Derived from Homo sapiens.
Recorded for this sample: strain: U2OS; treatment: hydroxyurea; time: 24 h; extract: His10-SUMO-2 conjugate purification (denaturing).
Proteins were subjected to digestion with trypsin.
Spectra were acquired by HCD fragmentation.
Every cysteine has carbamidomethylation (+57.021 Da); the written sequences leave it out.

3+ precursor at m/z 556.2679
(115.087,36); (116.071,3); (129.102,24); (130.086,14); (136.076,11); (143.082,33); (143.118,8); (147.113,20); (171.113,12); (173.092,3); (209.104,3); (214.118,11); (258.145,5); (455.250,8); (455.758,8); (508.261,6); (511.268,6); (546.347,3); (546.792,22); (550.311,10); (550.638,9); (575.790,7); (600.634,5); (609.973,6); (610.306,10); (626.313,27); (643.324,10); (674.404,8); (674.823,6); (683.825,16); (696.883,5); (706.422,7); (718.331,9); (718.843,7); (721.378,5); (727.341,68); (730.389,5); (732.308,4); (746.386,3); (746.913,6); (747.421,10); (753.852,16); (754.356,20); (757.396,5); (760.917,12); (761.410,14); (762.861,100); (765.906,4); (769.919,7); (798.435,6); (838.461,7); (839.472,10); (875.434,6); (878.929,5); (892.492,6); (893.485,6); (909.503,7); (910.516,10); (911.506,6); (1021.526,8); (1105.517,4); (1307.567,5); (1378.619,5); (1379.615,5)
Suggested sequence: [+43.0058]-VASDTEEADRTSSKK
Posterior probability: 99%
Mods: carbamylation on the N-terminus; Chemical formula: C65H111N21O30; Source protein: Arginine-glutamic acid dipeptide repeats protein (RERE, Q9P2R6); Species: Homo sapiens; Stretches of unproven order: A8-D9, R10-K14
Assignments: 115.087 -> a1 | 129.102 -> y1-H2O | 130.086 -> y1-NH3 | 143.082 -> b1 | 147.113 -> y1 | 214.118 -> b2 | 511.268 -> y9²⁺ | 575.790 -> y10²⁺ | 626.313 -> y11²⁺ | 674.823 -> y12-H2O²⁺ | 683.825 -> y12²⁺ | 706.422 -> y6 | 718.331 -> y13-H2O²⁺ | 727.341 -> y13²⁺ | 753.852 -> y14-H2O²⁺ | 754.356 -> y14-NH3²⁺ | 762.861 -> y14²⁺ | 892.492 -> y8 | 1021.526 -> y9